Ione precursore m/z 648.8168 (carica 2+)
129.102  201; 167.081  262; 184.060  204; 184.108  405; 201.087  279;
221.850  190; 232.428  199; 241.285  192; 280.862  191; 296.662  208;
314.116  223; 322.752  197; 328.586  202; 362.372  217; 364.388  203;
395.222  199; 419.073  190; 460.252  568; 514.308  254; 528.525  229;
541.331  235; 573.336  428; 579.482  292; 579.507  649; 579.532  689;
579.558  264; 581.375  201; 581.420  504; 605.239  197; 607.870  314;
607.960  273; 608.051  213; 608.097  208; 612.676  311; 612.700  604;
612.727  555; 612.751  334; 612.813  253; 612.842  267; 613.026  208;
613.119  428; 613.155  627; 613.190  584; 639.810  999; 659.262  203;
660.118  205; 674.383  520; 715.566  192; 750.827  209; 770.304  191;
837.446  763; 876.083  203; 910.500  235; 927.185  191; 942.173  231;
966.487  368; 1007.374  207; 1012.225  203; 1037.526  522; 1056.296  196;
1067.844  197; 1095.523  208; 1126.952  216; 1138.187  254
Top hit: QMAEYTINAQK [almost certain, 99%]
Chemical formula: C55H89N15O19S
Calculated monoisotopic mass: 1295.6180 Da
Mass error: +0.8 ppm
Matched intensity: 24%
Observed mass: 1295.619 Da
Order not shown by the fragments: Q1-M2, N8-K11
Fragment ions:
ion	m/z
y4	460.25
y5	573.34
y6	674.38
y7	837.45
y8	966.49
y9	1037.53
y1-18	129.10
b3-17	314.12
b5-18	605.24
prec-18^2	639.81

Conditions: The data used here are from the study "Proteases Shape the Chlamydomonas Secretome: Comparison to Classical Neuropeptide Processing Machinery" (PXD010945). The sample material stems from Chlamydomonas reinhardtii. The sample: material: soluble secretome of mating gametes; extract: SDS-PAGE gel slice, tryptic digest. The proteins underwent trypsin digestion. Instrument | Orbitrap Fusion.